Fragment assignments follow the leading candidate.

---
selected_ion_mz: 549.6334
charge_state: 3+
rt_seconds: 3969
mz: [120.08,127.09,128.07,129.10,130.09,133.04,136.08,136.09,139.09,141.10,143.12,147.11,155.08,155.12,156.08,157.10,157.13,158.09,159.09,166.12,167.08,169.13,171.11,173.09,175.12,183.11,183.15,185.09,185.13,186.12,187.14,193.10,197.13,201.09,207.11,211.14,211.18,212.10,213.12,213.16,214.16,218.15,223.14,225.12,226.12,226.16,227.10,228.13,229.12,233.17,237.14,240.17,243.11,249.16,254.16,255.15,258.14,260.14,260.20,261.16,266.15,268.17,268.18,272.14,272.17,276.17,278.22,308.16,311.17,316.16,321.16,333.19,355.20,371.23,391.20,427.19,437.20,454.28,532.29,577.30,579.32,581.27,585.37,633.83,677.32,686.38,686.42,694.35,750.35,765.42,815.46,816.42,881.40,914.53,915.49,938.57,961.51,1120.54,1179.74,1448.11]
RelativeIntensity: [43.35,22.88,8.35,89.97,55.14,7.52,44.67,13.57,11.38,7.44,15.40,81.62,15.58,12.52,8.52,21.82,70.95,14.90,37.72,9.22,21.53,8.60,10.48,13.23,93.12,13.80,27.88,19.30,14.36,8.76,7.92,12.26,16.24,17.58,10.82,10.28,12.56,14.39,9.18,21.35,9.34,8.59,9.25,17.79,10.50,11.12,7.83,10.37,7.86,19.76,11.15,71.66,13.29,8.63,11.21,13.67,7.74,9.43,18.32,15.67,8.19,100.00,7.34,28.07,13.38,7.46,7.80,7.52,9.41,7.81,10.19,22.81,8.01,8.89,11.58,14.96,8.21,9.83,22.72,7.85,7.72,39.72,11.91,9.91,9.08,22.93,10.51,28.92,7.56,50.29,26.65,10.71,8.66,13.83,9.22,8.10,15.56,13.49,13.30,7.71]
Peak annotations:
147.11  y1 +K
260.20  y2 +I
686.38  y6
633.83  y11++
268.17  b2 +(+26)-IQ
961.51  b8
694.35  b12++
129.10  y1-H2O
130.09  y1-NH3
371.23  y3-NH3
240.17  a2
427.19  internal PSNQ
581.27  internal PRPDD
Potential peptides: {"(+26)-IQIPRPDDPSNQIK": "40%"}
Observed mass: 1645.878 Da

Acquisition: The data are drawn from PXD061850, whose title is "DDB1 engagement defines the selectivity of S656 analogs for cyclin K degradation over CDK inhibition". organism=Homo sapiens. Conditions of this sample: strain: OCI-AML5; material: cells. Proteins were proteolysed with trypsin. Fragment spectra were generated by HCD and measured on Q Exactive HF.